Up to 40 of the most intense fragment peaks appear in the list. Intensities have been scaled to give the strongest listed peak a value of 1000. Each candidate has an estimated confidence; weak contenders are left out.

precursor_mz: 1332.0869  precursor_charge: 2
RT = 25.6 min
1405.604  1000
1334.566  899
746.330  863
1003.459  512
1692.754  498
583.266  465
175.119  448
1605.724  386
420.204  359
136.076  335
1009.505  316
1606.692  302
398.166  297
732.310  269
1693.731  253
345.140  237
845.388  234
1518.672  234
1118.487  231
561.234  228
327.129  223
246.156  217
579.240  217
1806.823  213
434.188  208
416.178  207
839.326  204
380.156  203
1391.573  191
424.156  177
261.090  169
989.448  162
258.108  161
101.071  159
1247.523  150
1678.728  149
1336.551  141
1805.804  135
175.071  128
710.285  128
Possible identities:
1. SSSTAYM[+15.9949]GLSNLTSEDSAVYYC[+71.0371]AR, 90%
Mods: oxidation on M7 and propionamide on C22 | Chemical formula: C111H171N29O43S2 | Calculated mass: 2662.1527 Da | Intensity explained: 48% | Backbone bonds with an ion: 12 of 23 | Stretches of unproven order: S3-A5, Y6-T13, S17-A18
Annotated peaks:
* 1334.566 = y11
* 746.330 = y5
* 1003.459 = y8
* 583.266 = y4
* 175.119 = y1
* 420.204 = y3
* 136.076 = Y immonium
* 345.140 = b4-H2O
* 845.388 = y6
* 1118.487 = y9
* 246.156 = y2
* 579.240 = b6-H2O
* 434.188 = b5
* 416.178 = b5-H2O
* 1247.523 = y10
* 175.071 = b2

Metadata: The peptides result from digestion with trypsin. Precursors were fragmented using HCD; instrument: Q Exactive HF.